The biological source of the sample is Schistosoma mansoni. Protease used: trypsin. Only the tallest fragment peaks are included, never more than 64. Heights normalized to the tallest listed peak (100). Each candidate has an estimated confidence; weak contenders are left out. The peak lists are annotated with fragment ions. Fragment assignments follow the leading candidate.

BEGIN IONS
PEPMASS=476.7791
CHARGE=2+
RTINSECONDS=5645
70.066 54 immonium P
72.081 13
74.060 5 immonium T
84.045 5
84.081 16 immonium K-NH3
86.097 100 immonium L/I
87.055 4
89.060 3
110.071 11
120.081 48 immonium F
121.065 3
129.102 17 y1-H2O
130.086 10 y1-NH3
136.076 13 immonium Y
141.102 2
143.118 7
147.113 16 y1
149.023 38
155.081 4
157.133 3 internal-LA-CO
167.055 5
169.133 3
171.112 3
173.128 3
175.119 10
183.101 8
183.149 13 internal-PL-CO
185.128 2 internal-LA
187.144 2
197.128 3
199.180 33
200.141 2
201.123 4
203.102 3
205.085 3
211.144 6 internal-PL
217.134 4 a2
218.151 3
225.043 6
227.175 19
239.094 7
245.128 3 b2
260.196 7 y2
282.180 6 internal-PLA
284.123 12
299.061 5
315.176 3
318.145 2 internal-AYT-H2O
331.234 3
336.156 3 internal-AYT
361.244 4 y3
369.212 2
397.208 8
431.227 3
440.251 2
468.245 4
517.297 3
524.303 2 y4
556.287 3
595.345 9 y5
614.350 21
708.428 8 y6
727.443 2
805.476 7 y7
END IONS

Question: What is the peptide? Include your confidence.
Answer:
- FPLAYTLK, near certain